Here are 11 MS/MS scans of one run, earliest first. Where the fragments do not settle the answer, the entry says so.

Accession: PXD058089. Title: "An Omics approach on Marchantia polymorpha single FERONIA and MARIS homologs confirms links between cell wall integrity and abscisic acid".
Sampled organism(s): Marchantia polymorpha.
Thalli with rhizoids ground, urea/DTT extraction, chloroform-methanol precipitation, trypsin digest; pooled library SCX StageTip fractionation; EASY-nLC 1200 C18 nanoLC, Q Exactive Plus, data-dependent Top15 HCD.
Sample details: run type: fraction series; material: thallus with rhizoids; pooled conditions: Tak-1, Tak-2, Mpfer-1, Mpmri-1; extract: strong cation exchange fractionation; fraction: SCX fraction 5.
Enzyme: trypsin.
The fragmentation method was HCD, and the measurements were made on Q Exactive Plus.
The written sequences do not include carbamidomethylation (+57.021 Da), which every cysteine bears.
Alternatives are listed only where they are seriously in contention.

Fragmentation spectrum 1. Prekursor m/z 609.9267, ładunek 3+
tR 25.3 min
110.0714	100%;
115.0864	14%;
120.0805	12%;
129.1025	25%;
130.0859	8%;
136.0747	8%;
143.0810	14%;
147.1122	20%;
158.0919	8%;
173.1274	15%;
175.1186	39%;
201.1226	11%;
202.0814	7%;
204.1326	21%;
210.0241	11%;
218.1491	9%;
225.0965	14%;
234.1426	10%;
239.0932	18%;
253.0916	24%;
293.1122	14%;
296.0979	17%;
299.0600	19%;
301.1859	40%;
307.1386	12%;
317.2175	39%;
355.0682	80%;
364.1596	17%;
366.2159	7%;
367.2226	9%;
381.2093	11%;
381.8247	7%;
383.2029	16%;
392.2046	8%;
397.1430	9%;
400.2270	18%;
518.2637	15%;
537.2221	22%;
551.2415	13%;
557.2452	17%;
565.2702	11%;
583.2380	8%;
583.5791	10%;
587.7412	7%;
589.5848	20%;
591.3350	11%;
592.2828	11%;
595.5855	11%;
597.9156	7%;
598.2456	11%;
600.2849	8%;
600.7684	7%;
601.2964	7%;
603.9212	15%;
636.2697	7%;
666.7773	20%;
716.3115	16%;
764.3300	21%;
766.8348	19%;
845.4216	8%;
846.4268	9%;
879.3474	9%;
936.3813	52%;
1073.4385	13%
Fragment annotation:
ion	m/z
imm(H)	110.0714
y1-NH3	158.0919
y1	175.1186
b2	296.0979
b3	397.1430
y4	518.2637
y9^2	537.2221
y15^3	557.2452
b5	583.2380
y10^2	587.7412
b11^2	598.2456
parent-H2O^3	603.9212
b6-H2O	636.2697
y12^2	666.7773
y13^2	716.3115
y6	764.3300
y14^2	766.8348
y7	879.3474
y8	936.3813
y9	1073.4385
Sequences that fit:
1. (+43.01)-DHTVSATHGDMDQNTR [0.75]

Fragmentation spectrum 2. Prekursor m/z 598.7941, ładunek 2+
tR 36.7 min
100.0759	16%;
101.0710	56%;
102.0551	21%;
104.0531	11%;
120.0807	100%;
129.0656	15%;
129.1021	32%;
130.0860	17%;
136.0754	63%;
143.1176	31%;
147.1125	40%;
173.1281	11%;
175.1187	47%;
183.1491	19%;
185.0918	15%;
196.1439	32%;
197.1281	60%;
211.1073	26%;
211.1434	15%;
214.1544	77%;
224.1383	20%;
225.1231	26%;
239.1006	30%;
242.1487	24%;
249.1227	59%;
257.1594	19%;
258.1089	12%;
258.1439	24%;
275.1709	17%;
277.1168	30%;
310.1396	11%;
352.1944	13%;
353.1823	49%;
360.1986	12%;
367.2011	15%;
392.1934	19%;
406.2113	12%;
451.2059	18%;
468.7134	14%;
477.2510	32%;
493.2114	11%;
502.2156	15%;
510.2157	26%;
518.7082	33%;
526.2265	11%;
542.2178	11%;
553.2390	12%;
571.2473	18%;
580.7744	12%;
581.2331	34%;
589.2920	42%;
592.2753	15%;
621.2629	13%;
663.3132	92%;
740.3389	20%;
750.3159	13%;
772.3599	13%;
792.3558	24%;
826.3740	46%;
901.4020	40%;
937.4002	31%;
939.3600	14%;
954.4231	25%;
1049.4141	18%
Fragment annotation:
ion	m/z
a1	101.0710
imm(E)	102.0551
imm(M)	104.0531
y1-H2O	129.1021
y1-NH3	130.0860
imm(Y)	136.0754
y1	147.1125
a2	214.1544
b2-H2O	224.1383
b2-NH3	225.1231
b2	242.1487
y2-H2O	257.1594
int. GEA	258.1089
y2-NH3	258.1439
y2	275.1709
b3-H2O	352.1944
b3-NH3	353.1823
y3	406.2113
y8-H2O^2	468.7134
y4	477.2510
parent-H2O^2	589.2920
y6	663.3132
b7-H2O	772.3599
y7	826.3740
y8-NH3	937.4002
y8	954.4231
Sequences that fit:
1. QIQYGEAMQK with an M+1 precursor [0.99]
Chemical formula: C51H82N14O17S
Monoisotopic mass: 1194.5703 Da

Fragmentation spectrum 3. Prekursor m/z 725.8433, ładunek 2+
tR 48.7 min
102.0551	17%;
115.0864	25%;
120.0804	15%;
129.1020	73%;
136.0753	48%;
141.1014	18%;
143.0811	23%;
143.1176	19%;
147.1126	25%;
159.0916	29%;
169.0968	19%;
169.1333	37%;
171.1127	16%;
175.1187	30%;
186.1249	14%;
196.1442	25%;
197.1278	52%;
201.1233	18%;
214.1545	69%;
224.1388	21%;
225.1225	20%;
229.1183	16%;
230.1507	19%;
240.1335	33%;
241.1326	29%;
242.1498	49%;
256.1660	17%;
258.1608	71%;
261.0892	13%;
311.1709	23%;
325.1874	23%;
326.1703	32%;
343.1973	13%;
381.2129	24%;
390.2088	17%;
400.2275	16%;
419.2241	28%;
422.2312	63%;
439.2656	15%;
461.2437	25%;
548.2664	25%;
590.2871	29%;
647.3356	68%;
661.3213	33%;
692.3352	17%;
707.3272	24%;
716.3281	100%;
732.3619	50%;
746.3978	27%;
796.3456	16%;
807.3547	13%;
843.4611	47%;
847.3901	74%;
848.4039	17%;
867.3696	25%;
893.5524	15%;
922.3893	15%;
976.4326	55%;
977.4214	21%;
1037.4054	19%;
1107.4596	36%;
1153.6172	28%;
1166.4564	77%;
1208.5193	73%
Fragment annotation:
ion	m/z
imm(E)	102.0551
y1	175.1187
a2	214.1545
b2-H2O	224.1388
b2-NH3	225.1225
b2	242.1498
b3-H2O	325.1874
b3-NH3	326.1703
b3	343.1973
y3	390.2088
y4	461.2437
y5	590.2871
y6	661.3213
parent-H2O^2	716.3281
y7	732.3619
y8	847.3901
y9	976.4326
y11	1208.5193
Sequences that fit:
1. QLTMEDAAEASQR with an M+1 precursor [0.90]
Chemical formula: C57H96N18O24S
Monoisotopic mass: 1448.6566 Da

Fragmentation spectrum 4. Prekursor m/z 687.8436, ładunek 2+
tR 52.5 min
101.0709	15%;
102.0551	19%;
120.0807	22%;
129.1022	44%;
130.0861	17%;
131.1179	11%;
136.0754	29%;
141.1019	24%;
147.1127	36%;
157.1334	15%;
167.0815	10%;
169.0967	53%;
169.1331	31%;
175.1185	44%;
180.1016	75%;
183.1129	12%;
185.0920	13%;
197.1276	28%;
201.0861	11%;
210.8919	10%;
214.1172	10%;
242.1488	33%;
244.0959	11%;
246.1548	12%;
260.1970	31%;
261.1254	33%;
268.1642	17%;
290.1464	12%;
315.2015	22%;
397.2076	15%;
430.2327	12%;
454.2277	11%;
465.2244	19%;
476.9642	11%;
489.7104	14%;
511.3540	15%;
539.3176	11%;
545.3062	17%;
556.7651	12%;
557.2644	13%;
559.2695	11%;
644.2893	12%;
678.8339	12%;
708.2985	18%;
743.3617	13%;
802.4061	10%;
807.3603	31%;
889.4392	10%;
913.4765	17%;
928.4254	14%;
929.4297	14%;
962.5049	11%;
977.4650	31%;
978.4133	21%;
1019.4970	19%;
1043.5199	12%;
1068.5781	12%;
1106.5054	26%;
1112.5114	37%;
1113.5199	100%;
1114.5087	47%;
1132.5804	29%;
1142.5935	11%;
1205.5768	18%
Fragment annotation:
ion	m/z
imm(E)	102.0551
a2	141.1019
b2	169.0967
y1	175.1185
int. VAA	242.1488
b3	268.1642
y2	290.1464
b4	397.2076
b5	454.2277
parent-NH3^2	678.8339
y6	708.2985
y7-CH4SO	743.3617
y7	807.3603
y9	977.4650
y10	1106.5054
y11	1205.5768
Sequences that fit:
1. APVEGIVAAM(+15.99)EDR with an M+1 precursor [0.99]
Chemical formula: C57H96N16O21S
Monoisotopic mass: 1372.6657 Da

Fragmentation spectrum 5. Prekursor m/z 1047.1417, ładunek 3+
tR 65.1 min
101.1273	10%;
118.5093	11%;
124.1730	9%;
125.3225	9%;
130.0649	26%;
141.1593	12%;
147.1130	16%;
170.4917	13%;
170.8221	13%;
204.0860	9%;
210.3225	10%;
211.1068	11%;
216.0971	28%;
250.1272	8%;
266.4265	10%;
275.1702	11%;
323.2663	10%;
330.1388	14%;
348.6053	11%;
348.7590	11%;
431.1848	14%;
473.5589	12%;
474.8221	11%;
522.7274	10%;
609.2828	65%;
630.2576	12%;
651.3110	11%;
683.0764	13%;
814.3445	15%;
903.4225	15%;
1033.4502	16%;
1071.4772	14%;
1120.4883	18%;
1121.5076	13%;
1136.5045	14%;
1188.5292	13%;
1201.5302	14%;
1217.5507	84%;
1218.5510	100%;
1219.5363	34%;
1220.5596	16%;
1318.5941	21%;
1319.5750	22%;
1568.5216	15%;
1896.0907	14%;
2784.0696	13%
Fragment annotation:
ion	m/z
y1	147.1130
b2	216.0971
y2	275.1702
b3	330.1388
b4	431.1848
y11^2	609.2828
y9	1033.4502
b10-NH3	1071.4772
y10	1120.4883
y11	1217.5507
y11 M+1	1218.5510
y12	1318.5941
Sequences that fit:
1. SQNTSNSLQQTNQSNWTPSGNNAESWQK with an M+3 precursor [0.85]
Chemical formula: C128H194N42O51
Monoisotopic mass: 3135.3878 Da

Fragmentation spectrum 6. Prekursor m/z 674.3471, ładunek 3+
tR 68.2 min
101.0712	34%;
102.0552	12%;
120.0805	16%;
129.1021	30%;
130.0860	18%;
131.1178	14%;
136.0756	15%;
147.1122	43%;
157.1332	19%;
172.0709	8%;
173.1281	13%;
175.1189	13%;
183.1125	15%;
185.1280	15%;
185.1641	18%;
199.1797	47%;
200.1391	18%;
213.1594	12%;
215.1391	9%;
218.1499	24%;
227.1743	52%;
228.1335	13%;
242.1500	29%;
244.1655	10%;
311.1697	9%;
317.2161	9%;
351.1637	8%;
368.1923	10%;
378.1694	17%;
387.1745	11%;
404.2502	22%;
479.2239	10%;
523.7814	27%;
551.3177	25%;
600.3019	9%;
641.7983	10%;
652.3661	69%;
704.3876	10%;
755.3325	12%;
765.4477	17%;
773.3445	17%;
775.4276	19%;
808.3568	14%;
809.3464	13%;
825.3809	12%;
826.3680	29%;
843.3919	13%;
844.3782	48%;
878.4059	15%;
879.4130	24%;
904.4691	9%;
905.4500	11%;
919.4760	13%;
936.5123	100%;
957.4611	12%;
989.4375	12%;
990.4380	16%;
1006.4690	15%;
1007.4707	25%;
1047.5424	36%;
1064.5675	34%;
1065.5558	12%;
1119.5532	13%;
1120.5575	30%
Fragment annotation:
ion	m/z
imm(Q)	101.0712
a1	102.0552
imm(F)	120.0805
y1-H2O	129.1021
y1-NH3	130.0860
y1	147.1122
int. AL-CO	157.1332
int. GN	172.0709
int. AL	185.1280
y2-H2O	200.1391
int. IT	215.1391
y2	218.1499
int. NI	228.1335
int. LQ	242.1500
y3	317.2161
b7-H2O^2	378.1694
b7^2	387.1745
y4	404.2502
y10-H2O^2	523.7814
y5	551.3177
y6	652.3661
b7-H2O	755.3325
y7	765.4477
b7	773.3445
b8-H2O	826.3680
b8	844.3782
y9	936.5123
b9	957.4611
y10-NH3	1047.5424
y10	1064.5675
Sequences that fit:
1. EN(+0.98)NKNTAALQGNITFSVAK [0.35]
2. ENN(+0.98)KNTAALQGNITFSVAK [0.30]
3. ENNKN(+0.98)TAALQGNITFSVAK [0.25]
The peaks do not settle the modification site.
Source protein: 33 kDa subunit of oxygen evolving system of photosystem II (AXG93_4295s1910, A0A176WD99)

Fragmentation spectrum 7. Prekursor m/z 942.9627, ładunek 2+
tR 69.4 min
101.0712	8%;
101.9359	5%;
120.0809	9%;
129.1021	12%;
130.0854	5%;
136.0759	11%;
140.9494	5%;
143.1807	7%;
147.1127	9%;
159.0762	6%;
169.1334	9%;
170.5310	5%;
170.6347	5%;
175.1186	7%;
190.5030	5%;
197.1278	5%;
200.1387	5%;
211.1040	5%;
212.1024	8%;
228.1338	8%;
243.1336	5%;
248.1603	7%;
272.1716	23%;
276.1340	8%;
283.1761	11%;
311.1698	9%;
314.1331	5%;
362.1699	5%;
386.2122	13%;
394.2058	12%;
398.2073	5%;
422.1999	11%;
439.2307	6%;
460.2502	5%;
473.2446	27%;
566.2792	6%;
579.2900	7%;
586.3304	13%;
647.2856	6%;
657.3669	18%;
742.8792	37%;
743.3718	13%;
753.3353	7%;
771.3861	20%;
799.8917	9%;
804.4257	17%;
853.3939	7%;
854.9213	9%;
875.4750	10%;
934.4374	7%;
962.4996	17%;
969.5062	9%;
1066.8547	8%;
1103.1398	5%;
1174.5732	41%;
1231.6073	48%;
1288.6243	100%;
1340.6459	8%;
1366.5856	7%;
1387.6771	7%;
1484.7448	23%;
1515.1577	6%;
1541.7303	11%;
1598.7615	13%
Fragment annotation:
ion	m/z
imm(Q)	101.0712
imm(F)	120.0809
b2	159.0762
int. PV-CO	169.1334
y1	175.1186
int. PV	197.1278
int. NP	212.1024
y2	272.1716
int. GGPV	311.1698
y3	386.2122
y4	473.2446
b7-H2O	579.2900
y5	586.3304
y6	657.3669
y15^2	742.8792
y16^2	771.3861
y17^2	799.8917
y7	804.4257
y18-H2O^2	854.9213
y8	875.4750
parent-NH3^2	934.4374
y9	962.4996
y11	1174.5732
y12	1231.6073
y13	1288.6243
y14	1387.6771
y15	1484.7448
y17	1598.7615
Sequences that fit:
1. SAQGGPVGGPDSAFALSNPR [0.99]
Chemical formula: C80H125N25O28
Monoisotopic mass: 1883.9126 Da

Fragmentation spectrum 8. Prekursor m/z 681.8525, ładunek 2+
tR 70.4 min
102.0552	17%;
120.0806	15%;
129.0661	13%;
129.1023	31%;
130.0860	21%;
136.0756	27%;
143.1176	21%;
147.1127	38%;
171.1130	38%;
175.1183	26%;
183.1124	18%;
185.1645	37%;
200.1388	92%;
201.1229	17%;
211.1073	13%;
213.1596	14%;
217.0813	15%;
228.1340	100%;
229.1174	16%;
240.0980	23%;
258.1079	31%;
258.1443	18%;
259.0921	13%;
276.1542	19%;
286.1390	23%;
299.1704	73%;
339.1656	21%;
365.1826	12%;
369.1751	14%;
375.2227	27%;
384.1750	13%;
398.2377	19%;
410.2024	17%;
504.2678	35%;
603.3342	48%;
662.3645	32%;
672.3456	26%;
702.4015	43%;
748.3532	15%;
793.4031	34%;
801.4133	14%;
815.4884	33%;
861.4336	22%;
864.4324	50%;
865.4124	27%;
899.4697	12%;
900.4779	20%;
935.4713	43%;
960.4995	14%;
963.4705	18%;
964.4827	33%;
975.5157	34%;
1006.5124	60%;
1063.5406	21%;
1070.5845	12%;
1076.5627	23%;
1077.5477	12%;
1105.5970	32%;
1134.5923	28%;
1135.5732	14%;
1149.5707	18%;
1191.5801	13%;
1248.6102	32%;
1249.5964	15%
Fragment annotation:
ion	m/z
imm(E)	102.0552
y1-H2O	129.1023
y1-NH3	130.0860
a2	143.1176
y1	147.1127
b2	171.1130
a3	258.1443
y2	276.1542
b3	286.1390
b4-H2O	369.1751
y3	375.2227
y4	504.2678
y5	603.3342
parent-H2O^2	672.3456
y6	702.4015
y7	815.4884
y8	975.5157
y9	1076.5627
y10	1191.5801
y11	1248.6102
Sequences that fit:
1. LGDTCLVVEVEK with an M+1 precursor [0.99]
Chemical formula: C58H100N14O21S
Monoisotopic mass: 1360.6908 Da
Source protein: urease (AXG93_2253s1060, A0A176VU74)

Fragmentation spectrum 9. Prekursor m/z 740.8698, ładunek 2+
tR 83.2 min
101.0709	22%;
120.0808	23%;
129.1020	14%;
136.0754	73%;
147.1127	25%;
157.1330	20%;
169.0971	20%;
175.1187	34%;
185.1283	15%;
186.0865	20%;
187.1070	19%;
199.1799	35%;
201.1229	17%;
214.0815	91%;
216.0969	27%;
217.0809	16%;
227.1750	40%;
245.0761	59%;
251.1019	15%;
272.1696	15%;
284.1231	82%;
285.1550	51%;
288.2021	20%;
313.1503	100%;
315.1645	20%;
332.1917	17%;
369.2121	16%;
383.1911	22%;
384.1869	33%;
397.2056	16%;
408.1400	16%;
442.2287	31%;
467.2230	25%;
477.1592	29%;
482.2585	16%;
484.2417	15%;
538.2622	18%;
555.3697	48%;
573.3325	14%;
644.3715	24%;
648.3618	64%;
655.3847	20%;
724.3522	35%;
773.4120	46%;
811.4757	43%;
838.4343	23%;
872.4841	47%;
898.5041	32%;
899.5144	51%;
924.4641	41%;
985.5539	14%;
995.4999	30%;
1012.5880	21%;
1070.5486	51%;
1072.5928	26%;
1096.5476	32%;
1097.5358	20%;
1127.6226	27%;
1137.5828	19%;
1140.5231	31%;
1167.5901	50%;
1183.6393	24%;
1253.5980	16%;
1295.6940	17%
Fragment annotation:
ion	m/z
imm(Q)	101.0709
y1-H2O	129.1020
imm(Y)	136.0754
y1	147.1127
y2-NH3	187.1070
a2	217.0809
b2	245.0761
y3-NH3	315.1645
y3	332.1917
b3	408.1400
int. EALQ	442.2287
b4-H2O	477.1592
y5	573.3325
y6	644.3715
y7	773.4120
y8	872.4841
y9	985.5539
y10	1072.5928
Sequences that fit:
1. DEYSLVEALQQGK with an M+1 precursor [0.99]
Chemical formula: C64H102N16O24
Monoisotopic mass: 1478.7253 Da

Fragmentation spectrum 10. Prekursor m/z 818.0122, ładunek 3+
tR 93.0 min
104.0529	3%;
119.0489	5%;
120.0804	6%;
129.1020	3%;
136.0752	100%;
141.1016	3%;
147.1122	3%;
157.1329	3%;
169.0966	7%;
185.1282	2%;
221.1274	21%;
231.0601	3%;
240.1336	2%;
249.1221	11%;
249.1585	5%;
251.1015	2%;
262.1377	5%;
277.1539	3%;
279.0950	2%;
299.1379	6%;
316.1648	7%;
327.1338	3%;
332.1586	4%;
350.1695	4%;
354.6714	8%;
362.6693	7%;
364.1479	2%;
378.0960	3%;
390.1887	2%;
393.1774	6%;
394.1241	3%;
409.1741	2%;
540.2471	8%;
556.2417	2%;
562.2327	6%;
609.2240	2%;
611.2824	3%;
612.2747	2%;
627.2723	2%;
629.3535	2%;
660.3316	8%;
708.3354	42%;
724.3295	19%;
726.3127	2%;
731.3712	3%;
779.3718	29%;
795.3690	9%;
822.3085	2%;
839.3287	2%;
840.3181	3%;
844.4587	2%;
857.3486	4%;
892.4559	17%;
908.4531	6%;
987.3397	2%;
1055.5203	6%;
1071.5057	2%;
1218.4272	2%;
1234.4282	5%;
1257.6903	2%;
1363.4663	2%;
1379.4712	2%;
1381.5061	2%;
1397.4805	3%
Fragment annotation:
ion	m/z
imm(M)	104.0529
imm(F)	120.0804
y1-H2O	129.1020
imm(Y)	136.0752
int. AP-CO	141.1016
y1	147.1122
int. IA-CO	157.1329
int. AP	169.0966
int. IA	185.1282
a2	221.1274
int. N(+0.98)D	231.0601
int. APA	240.1336
b2	249.1221
int. YI-CO	249.1585
int. DY-CO	251.1015
y2	262.1377
int. YI	277.1539
int. DY	279.0950
int. YY-CO	299.1379
int. PAF	316.1648
int. YY	327.1338
b3-H2O	332.1586
b3	350.1695
y6^2	354.6714
int. TFD	364.1479
int. M(+15.99)N(+0.98)D	378.0960
y7^2	390.1887
y3	393.1774
int. N(+0.98)DY	394.1241
y4	540.2471
int. PAFMD	562.2327
y5	611.2824
y6	708.3354
b6	726.3127
y7	779.3718
b7-H2O	839.3287
b7-NH3	840.3181
b7	857.3486
y8	892.4559
y9	1055.5203
b10	1234.4282
b11-H2O	1379.4712
b11	1397.4805
Sequences that fit:
1. TFTFDNMM(+15.99)N(+0.98)DYYIAPAFMDK [0.90]
Chemical formula: C111H154N22O35S3
Monoisotopic mass: 2451.0109 Da

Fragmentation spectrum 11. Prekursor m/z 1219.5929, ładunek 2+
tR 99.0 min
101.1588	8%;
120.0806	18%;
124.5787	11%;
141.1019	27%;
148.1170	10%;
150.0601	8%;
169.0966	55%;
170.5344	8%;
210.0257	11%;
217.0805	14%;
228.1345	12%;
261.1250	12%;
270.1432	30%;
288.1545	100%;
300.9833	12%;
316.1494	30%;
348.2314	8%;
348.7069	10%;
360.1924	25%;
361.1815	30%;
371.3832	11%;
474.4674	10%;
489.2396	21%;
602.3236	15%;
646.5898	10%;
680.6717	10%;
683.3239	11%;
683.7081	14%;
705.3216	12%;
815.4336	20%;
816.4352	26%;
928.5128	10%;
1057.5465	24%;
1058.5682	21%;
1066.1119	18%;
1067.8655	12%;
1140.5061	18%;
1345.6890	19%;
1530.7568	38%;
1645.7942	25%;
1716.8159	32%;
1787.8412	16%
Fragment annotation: none made
Sequences that fit: no confident match